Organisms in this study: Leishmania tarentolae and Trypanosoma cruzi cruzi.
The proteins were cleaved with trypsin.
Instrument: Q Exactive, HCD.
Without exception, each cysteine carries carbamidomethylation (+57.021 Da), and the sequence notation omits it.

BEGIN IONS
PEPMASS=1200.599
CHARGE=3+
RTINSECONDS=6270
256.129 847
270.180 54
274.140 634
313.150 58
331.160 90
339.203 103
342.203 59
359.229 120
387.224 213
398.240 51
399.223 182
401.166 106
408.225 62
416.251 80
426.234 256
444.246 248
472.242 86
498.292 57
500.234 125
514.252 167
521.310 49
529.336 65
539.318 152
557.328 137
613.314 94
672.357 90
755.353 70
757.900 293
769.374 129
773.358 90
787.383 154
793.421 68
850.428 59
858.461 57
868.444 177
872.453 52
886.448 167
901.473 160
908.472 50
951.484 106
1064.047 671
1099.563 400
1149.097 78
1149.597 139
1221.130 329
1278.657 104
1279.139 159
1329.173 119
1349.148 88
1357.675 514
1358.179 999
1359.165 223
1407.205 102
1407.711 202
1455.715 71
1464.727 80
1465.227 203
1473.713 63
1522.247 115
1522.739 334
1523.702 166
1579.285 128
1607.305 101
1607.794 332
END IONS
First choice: SSVIGLDDVGTDGSVAPGASASAAPSSSVRPPSTGTVSR
Estimated confidence: fairly high
PTMs: none; Molecular formula: C148H247N45O59; Monoisotopic mass: 3598.7711 Da; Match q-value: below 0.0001; Measured neutral mass: 3598.775 Da; Order taken from the database: S1-V3, T11-D12, G13-S14, P17-A19, S20-A21, S22-A23, P25-R30, P31-R39
Interpreted peaks: 256.129 is b3-H2O, 270.180 is int. VIG, 274.140 is b3, 313.150 is int. PGAS, 359.229 is a4, 387.224 is b4, 399.223 is int. IGLD, 401.166 is int. GLDD, 416.251 is a5, 426.234 is b5-H2O, 444.246 is b5, 529.336 is a6, 539.318 is b6-H2O, 557.328 is b6, 672.357 is b7, 757.900 is y15^2, 769.374 is b8-H2O, 787.383 is b8, 793.421 is y16^2, 858.461 is a9, 868.444 is b9-H2O, 872.453 is y18^2, 886.448 is b9, 901.473 is y9, 951.484 is y20^2, 1064.047 is y23^2, 1099.563 is y24^2, 1149.097 is y25^2, 1149.597 is y25^2 isotope, 1221.130 is y27^2, 1329.173 is y29^2, 1349.148 is y30-NH3^2, 1357.675 is y30^2, 1358.179 is y30^2 isotope, 1407.205 is y31^2, 1407.711 is y31^2 isotope, 1455.715 is b16-H2O, 1464.727 is y32^2, 1465.227 is y32^2 isotope, 1473.713 is b16, 1522.247 is y33^2, 1522.739 is y33^2 isotope, 1607.305 is y35^2, 1607.794 is y35^2 isotope